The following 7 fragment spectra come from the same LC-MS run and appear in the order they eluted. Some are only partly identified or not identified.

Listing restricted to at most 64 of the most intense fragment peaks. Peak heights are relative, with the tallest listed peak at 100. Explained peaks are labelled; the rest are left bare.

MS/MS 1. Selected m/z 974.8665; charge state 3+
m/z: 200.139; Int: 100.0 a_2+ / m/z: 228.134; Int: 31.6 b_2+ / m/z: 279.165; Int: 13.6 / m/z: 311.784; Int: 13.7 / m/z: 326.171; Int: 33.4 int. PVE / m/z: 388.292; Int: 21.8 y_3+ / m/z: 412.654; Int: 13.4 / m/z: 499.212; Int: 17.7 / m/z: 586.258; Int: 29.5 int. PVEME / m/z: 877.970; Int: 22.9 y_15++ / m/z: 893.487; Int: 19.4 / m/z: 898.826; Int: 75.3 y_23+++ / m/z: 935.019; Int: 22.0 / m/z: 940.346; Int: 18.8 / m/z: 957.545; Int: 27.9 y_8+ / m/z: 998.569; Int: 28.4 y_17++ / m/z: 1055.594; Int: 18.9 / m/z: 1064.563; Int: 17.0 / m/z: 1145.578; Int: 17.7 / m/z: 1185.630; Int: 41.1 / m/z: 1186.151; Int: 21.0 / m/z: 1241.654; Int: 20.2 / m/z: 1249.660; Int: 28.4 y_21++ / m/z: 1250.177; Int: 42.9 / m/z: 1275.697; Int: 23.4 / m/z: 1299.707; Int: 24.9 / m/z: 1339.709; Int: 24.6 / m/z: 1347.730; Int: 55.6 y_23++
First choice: NLPVEMEIKLEDNQIVVSRPNDLKK via the M+1 peak
Confidence: 85%
Formula: C127H217N35O41S; Calculated monoisotopic mass: 2920.5692 Da; Species: Anaerostipes caccae; Residues the ladder does not order: N1-L2, P3-V4, E5-I8, K9-L10, E11-V17, S18-D22, L23-K25

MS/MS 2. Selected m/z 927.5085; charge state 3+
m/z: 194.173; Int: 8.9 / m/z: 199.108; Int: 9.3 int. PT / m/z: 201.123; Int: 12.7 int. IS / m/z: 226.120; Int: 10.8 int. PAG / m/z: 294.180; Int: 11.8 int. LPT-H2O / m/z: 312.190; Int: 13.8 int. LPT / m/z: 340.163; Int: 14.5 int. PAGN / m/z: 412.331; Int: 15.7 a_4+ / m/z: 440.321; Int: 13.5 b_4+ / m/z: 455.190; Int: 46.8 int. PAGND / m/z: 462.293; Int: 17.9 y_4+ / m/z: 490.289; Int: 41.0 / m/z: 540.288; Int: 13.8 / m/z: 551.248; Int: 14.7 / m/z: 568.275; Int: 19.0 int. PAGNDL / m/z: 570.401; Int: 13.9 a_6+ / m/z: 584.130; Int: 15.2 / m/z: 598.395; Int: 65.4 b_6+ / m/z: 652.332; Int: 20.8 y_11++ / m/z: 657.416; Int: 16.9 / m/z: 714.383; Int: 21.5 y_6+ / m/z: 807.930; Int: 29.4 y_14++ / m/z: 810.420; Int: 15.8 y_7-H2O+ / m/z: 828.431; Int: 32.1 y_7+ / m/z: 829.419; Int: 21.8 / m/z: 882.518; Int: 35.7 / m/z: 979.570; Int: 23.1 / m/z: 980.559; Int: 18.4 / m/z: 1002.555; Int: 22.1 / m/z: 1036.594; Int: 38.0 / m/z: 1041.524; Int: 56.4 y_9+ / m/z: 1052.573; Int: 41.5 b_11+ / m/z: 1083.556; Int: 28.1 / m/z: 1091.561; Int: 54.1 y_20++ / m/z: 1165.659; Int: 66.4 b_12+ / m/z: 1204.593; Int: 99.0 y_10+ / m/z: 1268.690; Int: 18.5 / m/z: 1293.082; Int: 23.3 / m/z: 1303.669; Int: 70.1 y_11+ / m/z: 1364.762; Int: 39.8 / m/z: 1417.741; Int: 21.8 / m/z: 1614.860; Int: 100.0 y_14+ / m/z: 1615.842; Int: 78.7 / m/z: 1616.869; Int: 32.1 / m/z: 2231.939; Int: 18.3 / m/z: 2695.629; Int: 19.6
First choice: KVVISAPAGNDLPTIVYNVNHDTLTK via the M+1 peak
Confidence: 90%
Formula: C124H203N33O39; Calculated monoisotopic mass: 2778.4916 Da; Species: Anaerostipes caccae; Residues the ladder does not order: K1-I4, S5-A6, P7-D11, P13-I15, N18-V19, H21-D22, T23-K26

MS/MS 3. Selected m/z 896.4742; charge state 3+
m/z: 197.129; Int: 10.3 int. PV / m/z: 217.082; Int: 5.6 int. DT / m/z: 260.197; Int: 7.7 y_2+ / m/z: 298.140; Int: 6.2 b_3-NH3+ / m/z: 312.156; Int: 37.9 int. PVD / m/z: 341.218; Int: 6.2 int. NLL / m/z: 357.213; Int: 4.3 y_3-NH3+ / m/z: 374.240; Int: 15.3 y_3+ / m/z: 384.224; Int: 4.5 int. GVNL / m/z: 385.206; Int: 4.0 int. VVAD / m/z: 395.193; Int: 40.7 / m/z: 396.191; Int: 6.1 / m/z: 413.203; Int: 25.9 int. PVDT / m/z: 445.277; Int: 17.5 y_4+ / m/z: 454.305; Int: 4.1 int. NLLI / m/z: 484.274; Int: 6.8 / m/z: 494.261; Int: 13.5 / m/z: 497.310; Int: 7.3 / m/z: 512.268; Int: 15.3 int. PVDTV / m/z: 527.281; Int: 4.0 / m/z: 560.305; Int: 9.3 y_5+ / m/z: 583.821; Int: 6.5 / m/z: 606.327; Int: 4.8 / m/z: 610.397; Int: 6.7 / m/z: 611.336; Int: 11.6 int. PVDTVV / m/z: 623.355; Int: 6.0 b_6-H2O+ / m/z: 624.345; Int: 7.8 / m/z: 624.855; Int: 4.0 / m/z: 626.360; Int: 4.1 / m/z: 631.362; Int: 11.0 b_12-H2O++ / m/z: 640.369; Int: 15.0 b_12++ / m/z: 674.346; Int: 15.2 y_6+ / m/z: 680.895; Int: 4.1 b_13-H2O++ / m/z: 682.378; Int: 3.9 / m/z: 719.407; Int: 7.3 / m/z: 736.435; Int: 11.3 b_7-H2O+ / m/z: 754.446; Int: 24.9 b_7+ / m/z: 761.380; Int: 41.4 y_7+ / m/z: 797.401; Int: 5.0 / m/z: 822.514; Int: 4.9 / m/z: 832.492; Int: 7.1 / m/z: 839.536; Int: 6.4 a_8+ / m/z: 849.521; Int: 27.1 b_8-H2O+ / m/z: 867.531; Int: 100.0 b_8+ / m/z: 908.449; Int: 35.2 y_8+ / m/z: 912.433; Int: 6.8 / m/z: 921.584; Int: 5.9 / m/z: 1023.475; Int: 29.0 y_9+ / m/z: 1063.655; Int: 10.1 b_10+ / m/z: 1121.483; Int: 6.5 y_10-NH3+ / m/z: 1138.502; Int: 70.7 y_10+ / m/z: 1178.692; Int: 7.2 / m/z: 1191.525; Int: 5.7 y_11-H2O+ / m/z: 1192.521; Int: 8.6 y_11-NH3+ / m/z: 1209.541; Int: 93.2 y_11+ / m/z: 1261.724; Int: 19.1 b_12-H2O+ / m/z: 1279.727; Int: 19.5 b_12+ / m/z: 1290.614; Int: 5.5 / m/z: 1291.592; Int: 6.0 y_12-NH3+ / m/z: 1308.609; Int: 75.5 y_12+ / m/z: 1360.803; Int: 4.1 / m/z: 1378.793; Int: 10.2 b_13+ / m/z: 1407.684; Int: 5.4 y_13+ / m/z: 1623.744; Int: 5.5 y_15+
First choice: EKGVNLLIPVDTVVADDFSNDANIK via the M+1 peak
Confidence: 99%
Formula: C118H192N30O41; Calculated monoisotopic mass: 2685.3861 Da; Species: Anaerostipes caccae; Residues the ladder does not order: E1-L7, P9-V10, D11-T12, I24-K25

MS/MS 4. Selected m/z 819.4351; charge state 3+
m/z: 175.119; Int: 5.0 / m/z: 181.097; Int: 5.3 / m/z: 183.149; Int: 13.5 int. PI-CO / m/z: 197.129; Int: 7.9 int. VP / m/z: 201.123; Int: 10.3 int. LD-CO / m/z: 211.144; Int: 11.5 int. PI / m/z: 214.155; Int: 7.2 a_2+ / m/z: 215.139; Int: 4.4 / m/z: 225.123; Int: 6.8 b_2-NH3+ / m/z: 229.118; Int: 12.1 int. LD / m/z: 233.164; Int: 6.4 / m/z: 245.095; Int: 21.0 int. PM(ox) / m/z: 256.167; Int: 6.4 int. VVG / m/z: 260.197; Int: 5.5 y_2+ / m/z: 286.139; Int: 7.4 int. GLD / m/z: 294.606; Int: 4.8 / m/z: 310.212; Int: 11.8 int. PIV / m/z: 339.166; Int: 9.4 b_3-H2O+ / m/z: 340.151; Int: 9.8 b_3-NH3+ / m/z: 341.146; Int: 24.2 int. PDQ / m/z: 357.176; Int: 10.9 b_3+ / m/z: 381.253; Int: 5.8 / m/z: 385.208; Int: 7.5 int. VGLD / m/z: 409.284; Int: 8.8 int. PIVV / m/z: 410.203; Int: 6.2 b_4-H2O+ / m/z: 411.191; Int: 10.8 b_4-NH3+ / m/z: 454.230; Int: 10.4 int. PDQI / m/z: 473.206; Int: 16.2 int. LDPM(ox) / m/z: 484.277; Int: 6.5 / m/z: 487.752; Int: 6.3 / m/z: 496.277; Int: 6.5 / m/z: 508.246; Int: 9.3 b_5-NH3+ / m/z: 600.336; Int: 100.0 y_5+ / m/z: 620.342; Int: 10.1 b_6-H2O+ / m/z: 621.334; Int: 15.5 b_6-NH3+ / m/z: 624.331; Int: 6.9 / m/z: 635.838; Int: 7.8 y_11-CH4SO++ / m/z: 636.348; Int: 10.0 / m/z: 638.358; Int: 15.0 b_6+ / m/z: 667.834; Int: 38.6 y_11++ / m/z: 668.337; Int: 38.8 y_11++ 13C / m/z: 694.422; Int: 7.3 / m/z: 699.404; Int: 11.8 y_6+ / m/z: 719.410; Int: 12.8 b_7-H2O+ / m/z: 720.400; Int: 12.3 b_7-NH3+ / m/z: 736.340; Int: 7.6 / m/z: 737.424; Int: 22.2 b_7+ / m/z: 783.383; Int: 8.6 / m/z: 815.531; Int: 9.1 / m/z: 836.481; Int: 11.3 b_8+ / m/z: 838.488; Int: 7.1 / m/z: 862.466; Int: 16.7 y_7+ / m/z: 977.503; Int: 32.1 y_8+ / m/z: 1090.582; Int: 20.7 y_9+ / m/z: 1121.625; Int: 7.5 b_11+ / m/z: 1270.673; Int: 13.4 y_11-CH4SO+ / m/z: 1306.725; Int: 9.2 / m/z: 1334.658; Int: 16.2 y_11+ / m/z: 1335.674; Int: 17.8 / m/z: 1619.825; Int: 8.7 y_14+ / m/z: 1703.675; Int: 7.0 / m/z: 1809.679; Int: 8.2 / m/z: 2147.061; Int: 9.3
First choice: QLDAPIVVGLDPM(ox)LDYVPDQIK via the M+1 peak
Confidence: 85%
Not ruled out: QLDAPIVVGLDP(ox)MLDYVPDQIK via the M+1 peak [10%]
Localization is not certain.
Formula: C111H179N25O35S; Calculated monoisotopic mass: 2454.2716 Da; Species: Anaerostipes caccae; Residues the ladder does not order: Q1-D3, A4-I6, G9-D11, P12-M13, P18-Q20, I21-K22

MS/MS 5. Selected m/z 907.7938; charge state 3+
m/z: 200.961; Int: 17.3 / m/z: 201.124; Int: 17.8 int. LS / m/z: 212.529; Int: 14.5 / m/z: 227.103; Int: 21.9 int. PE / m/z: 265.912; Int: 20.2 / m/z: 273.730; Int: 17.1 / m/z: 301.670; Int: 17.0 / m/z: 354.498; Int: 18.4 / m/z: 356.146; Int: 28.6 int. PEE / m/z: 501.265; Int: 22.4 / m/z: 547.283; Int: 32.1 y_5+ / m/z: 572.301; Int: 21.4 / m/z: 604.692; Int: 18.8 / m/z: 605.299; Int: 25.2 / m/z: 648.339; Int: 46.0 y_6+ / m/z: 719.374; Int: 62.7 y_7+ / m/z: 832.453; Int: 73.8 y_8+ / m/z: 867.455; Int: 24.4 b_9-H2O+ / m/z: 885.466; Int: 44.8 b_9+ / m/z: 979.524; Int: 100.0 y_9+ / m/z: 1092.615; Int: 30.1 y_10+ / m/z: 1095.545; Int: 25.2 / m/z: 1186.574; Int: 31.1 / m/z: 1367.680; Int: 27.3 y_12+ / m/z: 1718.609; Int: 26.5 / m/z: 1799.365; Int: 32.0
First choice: EALKESGVAPEELDC(cam)IFLATLSGDR via the M+1 peak
Confidence: 90%
Formula: C117H190N30O42S; Calculated monoisotopic mass: 2719.3375 Da; Species: Anaerostipes caccae; Residues the ladder does not order: E1-A9, P10-L13, D14-C15, L21-R25

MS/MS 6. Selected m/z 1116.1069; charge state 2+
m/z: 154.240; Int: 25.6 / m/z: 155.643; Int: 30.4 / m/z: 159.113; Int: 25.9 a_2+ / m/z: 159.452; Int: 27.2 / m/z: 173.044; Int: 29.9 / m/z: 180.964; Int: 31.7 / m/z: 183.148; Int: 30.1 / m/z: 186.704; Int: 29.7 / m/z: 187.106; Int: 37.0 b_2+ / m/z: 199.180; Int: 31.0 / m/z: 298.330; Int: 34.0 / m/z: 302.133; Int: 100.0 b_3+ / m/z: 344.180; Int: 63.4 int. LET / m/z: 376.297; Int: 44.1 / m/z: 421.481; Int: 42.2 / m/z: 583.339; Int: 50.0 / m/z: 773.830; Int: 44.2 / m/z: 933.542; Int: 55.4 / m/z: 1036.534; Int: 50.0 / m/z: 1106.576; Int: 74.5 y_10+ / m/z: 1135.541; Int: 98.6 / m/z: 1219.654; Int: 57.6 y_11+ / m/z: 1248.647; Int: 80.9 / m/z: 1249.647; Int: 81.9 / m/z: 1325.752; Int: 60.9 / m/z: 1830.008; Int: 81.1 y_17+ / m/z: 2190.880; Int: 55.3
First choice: SVDVPLETGILAIDAM(ox)FPIGR via the M+1 peak
Confidence: 60%

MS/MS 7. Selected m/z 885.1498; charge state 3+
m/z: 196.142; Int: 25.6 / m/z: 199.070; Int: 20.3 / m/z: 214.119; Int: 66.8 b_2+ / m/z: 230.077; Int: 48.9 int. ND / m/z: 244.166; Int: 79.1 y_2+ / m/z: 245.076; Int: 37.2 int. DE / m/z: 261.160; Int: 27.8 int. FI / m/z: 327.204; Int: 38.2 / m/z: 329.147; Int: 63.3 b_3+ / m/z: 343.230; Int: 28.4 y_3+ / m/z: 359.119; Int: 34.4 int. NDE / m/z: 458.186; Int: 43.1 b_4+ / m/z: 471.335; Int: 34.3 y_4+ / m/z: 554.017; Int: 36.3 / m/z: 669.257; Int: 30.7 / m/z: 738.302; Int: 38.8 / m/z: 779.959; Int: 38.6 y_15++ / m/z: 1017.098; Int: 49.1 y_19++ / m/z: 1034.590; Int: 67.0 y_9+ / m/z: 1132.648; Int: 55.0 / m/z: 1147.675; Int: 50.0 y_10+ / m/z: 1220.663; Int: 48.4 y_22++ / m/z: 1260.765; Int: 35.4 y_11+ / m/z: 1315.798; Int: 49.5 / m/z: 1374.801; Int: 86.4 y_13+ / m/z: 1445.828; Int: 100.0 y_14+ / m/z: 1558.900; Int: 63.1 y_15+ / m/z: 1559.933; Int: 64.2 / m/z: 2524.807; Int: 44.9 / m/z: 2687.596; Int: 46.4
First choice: VNDEYFIN(deam)VLAGGLLTDIAYKVPK
Confidence: 55%
Not ruled out: VNDEYFINVLAGGLLTDIAYKVPK via the M+1 peak [30%]
The extra dalton could be deamidation or an isotope peak.
Species: Anaerostipes caccae

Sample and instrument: Organisms in this study: Anaerostipes caccae and Pseudoramibacter alactolyticus. Mid-exponential cell pellets lysed by bead beating in deoxycholate/B-PER, TCA precipitation, reduction/alkylation, trypsin digestion, C18 tip cleanup; label-free nanoLC-MS/MS on Q Exactive, C18, positive mode, Top10 DDA. Sample details: material: cells; time: mid-exponential phase. Digest: trypsin. Instrument: Q Exactive; fragmentation: HCD.